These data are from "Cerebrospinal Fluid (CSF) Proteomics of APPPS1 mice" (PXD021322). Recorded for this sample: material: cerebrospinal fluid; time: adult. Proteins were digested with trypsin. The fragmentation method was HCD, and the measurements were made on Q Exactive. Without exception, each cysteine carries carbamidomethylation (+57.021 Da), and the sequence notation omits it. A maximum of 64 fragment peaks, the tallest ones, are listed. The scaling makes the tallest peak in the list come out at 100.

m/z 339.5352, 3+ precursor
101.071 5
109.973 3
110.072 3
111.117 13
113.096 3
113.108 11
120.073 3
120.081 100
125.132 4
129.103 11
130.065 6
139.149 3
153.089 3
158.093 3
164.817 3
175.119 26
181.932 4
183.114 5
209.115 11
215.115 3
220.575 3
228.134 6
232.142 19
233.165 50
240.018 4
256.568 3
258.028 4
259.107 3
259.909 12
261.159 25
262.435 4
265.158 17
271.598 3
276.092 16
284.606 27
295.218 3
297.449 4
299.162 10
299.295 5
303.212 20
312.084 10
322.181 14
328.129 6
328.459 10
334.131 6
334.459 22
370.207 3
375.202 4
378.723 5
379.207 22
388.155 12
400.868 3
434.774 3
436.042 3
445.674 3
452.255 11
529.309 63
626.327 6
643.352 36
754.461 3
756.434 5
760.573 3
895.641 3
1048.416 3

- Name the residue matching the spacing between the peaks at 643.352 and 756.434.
  Observed 113.082, residue mass 113.084, matched to leucine or isoleucine (L/I).

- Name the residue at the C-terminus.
  Residue: arginine (R).

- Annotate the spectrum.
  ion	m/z
y1 +R	175.119
y2 +K	303.212
y4 +PE	529.309
y4++	265.158
y5 +N	643.352
y5++	322.181
y6 +L	756.434
y6++	378.723
y7++ +F	452.255
b2 +IF	261.159
y1-NH3	158.093
y5-NH3	626.327
y6-NH3++	370.207
a2	233.165
internal LN	228.134
internal FLN	375.202
F immonium	120.081

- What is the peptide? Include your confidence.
  IFLNPEKR, 0.99

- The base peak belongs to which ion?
  Assignment for m/z 120.081: F immonium, i.e. the immonium ion of phenylalanine.

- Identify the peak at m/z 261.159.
  At m/z 261.159: b2, corresponding to the first 2 residues (IF), charge 1+.

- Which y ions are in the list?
  y1, y2, y4, y5, y6 and y7.